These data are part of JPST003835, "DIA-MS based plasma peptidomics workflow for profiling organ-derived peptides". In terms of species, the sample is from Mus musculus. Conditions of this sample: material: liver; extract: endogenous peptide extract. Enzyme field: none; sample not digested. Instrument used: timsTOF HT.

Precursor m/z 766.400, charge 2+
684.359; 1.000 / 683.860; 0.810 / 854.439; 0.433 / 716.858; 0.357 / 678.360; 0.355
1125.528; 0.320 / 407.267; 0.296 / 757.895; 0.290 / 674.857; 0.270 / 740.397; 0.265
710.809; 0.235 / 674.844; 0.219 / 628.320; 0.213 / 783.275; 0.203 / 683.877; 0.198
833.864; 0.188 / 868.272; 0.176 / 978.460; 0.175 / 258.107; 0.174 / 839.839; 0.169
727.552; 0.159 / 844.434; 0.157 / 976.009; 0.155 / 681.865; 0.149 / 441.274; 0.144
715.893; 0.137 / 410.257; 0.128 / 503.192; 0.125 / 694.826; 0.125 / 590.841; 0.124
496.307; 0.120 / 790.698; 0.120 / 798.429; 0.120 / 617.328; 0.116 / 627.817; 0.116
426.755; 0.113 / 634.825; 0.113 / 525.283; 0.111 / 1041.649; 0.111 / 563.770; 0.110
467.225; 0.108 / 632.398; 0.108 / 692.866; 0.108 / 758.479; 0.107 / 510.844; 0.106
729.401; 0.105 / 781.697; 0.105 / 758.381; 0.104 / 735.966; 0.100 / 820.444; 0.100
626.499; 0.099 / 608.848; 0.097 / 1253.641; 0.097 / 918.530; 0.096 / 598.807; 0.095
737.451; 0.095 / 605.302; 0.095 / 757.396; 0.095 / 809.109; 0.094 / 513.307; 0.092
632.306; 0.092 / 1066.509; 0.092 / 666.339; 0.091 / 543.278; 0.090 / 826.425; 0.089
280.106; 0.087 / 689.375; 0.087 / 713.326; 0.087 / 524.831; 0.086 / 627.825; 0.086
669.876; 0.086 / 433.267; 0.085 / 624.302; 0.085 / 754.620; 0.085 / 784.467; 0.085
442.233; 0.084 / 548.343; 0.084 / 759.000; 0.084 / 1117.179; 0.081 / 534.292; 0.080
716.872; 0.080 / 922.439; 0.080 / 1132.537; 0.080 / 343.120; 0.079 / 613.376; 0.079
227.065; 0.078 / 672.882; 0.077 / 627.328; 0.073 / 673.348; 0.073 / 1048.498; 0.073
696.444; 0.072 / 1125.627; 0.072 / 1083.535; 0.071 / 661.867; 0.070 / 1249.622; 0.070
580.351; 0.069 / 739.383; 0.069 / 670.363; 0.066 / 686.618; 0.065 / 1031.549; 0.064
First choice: VAEQLHNEGFKLF
Estimated confidence: 99%
Close rivals: none found
Modified residues: none; Formula: C71H106N18O20; Calculated monoisotopic mass: 1530.7831 Da; Matched intensity: 36%; Bonds covered: 7 of 12; Source protein: Carbamoyl-phosphate synthase [ammonia], mitochondrial (Cps1, Q8C196); Location: 1377-1389; Taxon: Mus musculus; Stretches of unproven order: A2-H6, E8-G9
Marked peaks: [(407.27, "y3"), (740.40, "y6"), (854.44, "y7"), (716.86, "y12^2"), (678.36, "b6"), (978.46, "b9"), (1125.53, "b10"), (1253.64, "b11"), (627.33, "b11^2"), (683.86, "b12^2"), (674.86, "b12-H2O^2"), (757.40, "p-H2O^2"), (757.90, "p-NH3^2"), (442.23, "int. AEQL"), (627.83, "b11^2+i"), (684.36, "b12^2+i")]